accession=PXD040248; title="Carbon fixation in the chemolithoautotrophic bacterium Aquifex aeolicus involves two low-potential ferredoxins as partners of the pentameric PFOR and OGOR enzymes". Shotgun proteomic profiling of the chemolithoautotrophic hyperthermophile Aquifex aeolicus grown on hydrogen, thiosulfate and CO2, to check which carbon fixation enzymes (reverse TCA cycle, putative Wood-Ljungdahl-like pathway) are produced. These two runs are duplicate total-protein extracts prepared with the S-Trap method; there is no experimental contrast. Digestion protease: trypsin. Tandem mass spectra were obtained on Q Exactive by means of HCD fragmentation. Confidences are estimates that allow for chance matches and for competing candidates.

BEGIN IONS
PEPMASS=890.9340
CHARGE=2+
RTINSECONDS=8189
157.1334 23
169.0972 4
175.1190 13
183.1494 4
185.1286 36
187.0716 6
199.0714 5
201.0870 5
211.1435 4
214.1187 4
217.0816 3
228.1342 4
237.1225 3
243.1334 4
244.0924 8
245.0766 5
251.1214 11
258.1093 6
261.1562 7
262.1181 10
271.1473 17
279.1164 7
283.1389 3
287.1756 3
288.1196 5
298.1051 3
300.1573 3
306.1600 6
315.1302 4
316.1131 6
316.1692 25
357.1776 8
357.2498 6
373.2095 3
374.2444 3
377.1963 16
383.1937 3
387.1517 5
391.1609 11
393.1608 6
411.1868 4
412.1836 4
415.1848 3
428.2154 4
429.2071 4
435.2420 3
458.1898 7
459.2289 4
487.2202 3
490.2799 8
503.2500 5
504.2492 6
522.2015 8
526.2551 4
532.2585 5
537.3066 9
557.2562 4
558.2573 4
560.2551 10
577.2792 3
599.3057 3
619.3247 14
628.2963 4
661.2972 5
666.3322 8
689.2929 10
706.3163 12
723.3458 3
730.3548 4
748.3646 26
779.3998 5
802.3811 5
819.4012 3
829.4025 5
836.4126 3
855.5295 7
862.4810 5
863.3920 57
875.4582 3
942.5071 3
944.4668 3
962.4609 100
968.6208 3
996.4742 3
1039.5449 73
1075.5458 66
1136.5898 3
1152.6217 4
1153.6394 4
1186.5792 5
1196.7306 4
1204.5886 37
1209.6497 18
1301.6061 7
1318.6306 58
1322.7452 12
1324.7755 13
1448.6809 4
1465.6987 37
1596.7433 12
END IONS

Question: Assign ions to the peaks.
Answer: 175.1190 (y1); 306.1600 (y2); 377.1963 (y3); 490.2799 (y4); 619.3247 (y5); 748.3646 (y6); 863.3920 (y7); 962.4609 (y8); 1075.5458 (y9); 1204.5886 (y10); 1318.6306 (y11); 1465.6987 (y12); 1596.7433 (y13); 185.1286 (b2); 316.1692 (b3); 577.2792 (b5); 706.3163 (b6); 819.4012 (b7); 730.3548 (y6-H2O); 1186.5792 (y10-H2O); 1301.6061 (y11-NH3); 1448.6809 (y12-NH3); 560.2551 (b5-NH3); 689.2929 (b6-NH3); 802.3811 (b7-NH3); 157.1334 (a2); 217.0816 (internal-DE-CO); 243.1334 (internal-EI); 244.0924 (internal-NE); 245.0766 (internal-DE); 251.1214 (internal-MF-CO); 262.1181 (internal-FN); 279.1164 (internal-MF); 357.1776 (internal-NEI); 391.1609 (internal-FNE); 393.1608 (internal-MFN); 504.2492 (internal-FNEI); 522.2015 (internal-MFNE)

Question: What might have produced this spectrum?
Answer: ALMFNEIVDEEIAMR
Match probability: 99%

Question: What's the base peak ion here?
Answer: What appears at m/z 962.4609 is y8, namely the last 8 residues (VDEEIAMR), charge 1+.